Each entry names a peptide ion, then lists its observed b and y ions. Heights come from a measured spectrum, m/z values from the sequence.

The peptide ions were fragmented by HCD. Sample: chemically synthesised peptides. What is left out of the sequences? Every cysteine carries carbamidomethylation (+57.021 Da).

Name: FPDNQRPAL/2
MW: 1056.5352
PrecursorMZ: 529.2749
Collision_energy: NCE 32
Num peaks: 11
132.102 3 y1
245.128 4 b2
300.192 9 y3
360.155 2 b3
455.741 100 y8^2
463.728 3 b8^2
584.352 8 y5
698.394 28 y6
758.358 2 b6
813.421 64 y7
910.474 31 y8

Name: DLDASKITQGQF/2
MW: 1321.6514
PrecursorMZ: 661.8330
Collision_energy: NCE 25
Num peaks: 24
166.086 45 y1
229.118 91 b2
294.145 20 y2
344.145 100 b3
351.166 34 y3
415.182 44 b4
479.225 21 y4
486.753 11 b9^2
502.214 25 b5
515.264 22 b10^2
547.777 4 y10^2
579.293 27 b11^2
580.273 32 y5
630.309 16 b6
693.357 9 y6
743.393 67 b7
821.452 21 y7
844.441 40 b8
908.484 48 y8
972.500 49 b9
979.521 30 y9
1029.521 23 b10
1094.548 59 y10
1157.580 17 b11

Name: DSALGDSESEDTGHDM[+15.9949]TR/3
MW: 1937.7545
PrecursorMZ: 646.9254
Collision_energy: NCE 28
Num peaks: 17
175.119 2 y1
203.066 7 b2
274.103 24 b3
387.187 7 b4
423.202 2 y3
538.229 3 y4
539.217 2 y9^2
582.733 6 y10^2
675.288 2 y5
690.770 14 y12^2
732.309 4 y6
748.284 14 y13^2
776.794 100 y14^2
833.336 36 y15^2
868.855 10 y16^2
948.384 4 y8
1164.459 2 y10

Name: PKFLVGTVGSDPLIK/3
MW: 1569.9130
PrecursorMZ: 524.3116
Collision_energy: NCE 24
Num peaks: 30
147.113 5 y1
226.155 3 b2
260.197 3 y2
293.184 2 y5^2
293.192 2 b5^2
336.700 1 y6^2
365.211 3 y7^2
372.226 8 b7^2
373.223 1 b3
414.745 14 y8^2
421.760 9 b8^2
450.271 1 b9^2
465.269 2 y9^2
470.334 19 y4
493.779 2 y10^2
493.787 2 b10^2
543.314 1 y11^2
551.301 6 b11^2
585.361 12 y5
585.376 12 b5
656.369 2 b13^2
672.393 15 y6
673.390 4 y13^2
729.414 100 y7
737.437 1 y14^2
743.445 31 b7
828.483 16 y8
842.513 3 b8
929.530 1 y9
986.552 4 y10